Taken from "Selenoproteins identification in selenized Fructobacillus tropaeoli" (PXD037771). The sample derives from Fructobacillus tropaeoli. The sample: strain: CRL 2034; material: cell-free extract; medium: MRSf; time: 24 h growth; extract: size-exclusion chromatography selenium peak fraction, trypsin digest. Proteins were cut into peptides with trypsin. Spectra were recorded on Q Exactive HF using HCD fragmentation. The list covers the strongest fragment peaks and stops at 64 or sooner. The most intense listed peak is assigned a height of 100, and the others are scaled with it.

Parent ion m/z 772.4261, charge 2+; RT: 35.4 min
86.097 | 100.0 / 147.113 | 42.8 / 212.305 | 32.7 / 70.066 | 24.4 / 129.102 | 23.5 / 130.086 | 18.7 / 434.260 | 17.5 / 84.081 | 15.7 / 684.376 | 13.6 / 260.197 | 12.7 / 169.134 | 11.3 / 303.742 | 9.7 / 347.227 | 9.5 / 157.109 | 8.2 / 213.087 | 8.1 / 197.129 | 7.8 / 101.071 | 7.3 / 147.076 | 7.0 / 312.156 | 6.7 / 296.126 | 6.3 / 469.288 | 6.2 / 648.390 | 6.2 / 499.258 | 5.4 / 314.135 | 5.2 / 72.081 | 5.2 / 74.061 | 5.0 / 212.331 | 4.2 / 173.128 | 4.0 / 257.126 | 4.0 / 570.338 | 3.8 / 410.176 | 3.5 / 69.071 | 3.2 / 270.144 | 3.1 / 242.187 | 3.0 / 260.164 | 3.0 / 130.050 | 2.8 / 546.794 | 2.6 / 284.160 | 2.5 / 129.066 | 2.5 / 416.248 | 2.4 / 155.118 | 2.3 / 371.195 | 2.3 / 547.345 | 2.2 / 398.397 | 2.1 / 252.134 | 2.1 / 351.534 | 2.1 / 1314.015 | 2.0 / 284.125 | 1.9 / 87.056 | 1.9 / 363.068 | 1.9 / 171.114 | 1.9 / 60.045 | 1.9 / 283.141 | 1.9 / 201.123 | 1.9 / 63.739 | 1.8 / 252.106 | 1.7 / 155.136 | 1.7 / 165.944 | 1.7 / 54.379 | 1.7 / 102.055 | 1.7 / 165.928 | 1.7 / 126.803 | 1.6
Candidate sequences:
- RQAITNPDTISSIK [high]
Share of listed intensity explained: 70%
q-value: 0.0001
Protein: Chaperone protein DnaK (dnaK, A0ABN9YJH5)
Species: Fructobacillus tropaeoli
Measured neutral mass: 1542.838 Da
Residues whose order the peaks leave open: R1-I4, P7-D8
Interpreted peaks: imm S 60.05, imm P 70.07, imm T 74.06, imm K-NH3 84.08, imm L/I 86.10, imm N 87.06, imm Q 101.07, y1-H2O 129.10, y1-NH3 130.09, y1 147.11, int. IS-CO 173.13, int. IS 201.12, int. PD 213.09, y2-H2O 242.19, y2 260.20, int. PDT-H2O 296.13, int. PDT 314.14, y3 347.23, y4-H2O 416.25, y4 434.26, b4 469.29, b9++ 499.26, b10-H2O++ 546.79, y5 547.35, b5 570.34, y6 648.39, b6 684.38